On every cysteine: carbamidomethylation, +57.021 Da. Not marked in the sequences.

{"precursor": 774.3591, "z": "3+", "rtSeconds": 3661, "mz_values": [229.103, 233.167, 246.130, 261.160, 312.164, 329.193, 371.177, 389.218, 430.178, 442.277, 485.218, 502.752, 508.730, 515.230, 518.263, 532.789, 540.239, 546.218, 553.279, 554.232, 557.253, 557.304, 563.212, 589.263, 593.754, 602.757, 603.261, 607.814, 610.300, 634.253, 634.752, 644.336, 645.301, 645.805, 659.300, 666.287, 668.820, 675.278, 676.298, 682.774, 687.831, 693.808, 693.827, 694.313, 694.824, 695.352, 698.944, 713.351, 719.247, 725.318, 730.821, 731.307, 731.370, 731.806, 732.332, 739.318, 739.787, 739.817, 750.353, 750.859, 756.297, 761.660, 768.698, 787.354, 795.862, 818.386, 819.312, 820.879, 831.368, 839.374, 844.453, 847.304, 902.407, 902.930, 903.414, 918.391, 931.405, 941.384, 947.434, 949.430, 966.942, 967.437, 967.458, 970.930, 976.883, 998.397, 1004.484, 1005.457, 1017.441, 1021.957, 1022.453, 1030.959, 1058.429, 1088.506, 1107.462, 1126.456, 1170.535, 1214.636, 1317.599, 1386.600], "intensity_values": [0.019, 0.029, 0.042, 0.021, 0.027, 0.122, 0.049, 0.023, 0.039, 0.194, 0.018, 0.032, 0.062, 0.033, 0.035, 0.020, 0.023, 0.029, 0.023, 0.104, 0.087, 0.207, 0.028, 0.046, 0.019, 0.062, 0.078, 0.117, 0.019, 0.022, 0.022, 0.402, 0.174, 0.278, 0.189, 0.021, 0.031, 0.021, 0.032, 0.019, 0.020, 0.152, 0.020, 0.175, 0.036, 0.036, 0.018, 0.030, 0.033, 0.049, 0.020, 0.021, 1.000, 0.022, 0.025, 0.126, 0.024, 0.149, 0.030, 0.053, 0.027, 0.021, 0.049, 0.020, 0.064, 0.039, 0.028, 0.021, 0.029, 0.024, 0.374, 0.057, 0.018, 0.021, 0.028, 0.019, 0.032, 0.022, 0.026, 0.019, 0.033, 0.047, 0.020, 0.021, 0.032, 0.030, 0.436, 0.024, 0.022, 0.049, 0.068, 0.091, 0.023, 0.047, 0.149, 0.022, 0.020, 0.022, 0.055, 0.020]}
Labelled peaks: 329.193 is y3 +PGR; 442.277 is y4 +I; 557.304 is y5 +D; 644.336 is y6 +S; 731.370 is y7 +S; 844.453 is y8 +I; 1004.484 is y9 +C; 502.752 is y9(2+); 1214.636 is y11 +PI; 607.814 is y11(2+); 687.831 is y12(2+) +C; 820.879 is y14(2+) +HE; 902.407 is y15(2+) +Y; 966.942 is y16(2+) +E; 1030.959 is y17(2+) +Q; 261.160 is b2 +FL; 389.218 is b3 +Q; 518.263 is b4 +E; 818.386 is b6 +YH; 947.434 is b7 +E; 1107.462 is b8 +C; 554.232 is b8(2+); 602.757 is b9(2+) +P; 1317.599 is b10 +I; 659.300 is b10(2+); 739.318 is b11(2+) +C; 795.862 is b12(2+) +I; 839.374 is b13(2+) +S; 312.164 is y3-NH3; 713.351 is y7-H2O; 1021.957 is y17-H2O(2+); 1022.453 is y17-NH3(2+); 593.754 is b9-H2O(2+); 787.354 is b12-NH3(2+); 931.405 is b15-H2O(2+); 233.167 is a2; 371.177 is internal CPI; 603.261 is b9(2+) M+1; 739.817 is b11(2+) M+1; 967.437 is y16(2+) M+1
Best candidate: FLQEYHECPICISSDIPGR (99%)
Modifications: only the fixed ones
Molecular formula: C101H153N27O32S2
Calculated monoisotopic mass: 2320.0616 Da
Precursor mass error: -2.7 ppm
Intensity explained: 66%
Bond coverage: 15 of 18
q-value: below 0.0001
Source protein: RBR-type E3 ubiquitin transferase (B3G3Y7)
Protein positions: 196-214
Neutral mass: 2320.055 Da
Stretches of unproven order: F1-L2, P17-R19

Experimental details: The sample derives from Adineta vaga. Experimental condition: material: whole animal soluble protein extract. Protease: trypsin. The peptides were measured on timsTOF Pro.